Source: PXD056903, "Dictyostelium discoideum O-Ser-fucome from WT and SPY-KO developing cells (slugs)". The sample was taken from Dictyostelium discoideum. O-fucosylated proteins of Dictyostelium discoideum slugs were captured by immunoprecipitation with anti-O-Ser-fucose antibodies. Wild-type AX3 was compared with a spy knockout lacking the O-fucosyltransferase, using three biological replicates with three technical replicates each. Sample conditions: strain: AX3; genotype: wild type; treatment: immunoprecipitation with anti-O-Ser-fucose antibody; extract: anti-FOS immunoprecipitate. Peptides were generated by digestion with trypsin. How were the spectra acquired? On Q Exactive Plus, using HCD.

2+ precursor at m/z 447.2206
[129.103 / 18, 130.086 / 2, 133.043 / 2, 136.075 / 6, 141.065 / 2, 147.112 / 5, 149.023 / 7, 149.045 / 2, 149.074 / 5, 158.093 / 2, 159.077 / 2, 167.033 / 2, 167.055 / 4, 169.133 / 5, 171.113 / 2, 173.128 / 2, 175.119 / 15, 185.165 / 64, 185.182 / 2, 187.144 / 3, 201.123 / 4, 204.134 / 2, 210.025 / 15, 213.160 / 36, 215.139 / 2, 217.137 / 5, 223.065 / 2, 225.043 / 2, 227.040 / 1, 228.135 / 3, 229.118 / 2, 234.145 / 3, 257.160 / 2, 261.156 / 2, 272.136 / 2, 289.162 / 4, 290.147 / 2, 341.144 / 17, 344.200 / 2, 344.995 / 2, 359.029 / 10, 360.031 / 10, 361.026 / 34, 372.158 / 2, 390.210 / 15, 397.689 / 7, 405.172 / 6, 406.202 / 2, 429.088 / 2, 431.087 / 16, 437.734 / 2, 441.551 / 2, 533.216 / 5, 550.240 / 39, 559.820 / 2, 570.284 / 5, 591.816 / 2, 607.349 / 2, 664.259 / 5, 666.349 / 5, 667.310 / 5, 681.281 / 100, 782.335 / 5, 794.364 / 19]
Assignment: VLMC(cam)TNR (very high)
PTMs: carbamidomethylation on C4
Monoisotopic mass: 892.4259 Da
Error: +0.8 ppm
Share of listed intensity explained: 60%
Bonds covered: 6 of 6
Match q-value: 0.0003
Source protein: 26S proteasome regulatory subunit 8 (psmC5, P34124)
Organism: Dictyostelium discoideum
Peak assignments: y5 = 681.281; a2 = 185.165; y4 = 550.240; b2 = 213.160; y6 = 794.364; y5(2+) = 341.144; y1 = 175.119; y3 = 390.210; y6(2+) = 397.689; y5-NH3 = 664.259; y4-NH3 = 533.216; y2 = 289.162; y2-NH3 = 272.136; y1-NH3 = 158.093; immonium C(cam) = 133.043; b3 = 344.200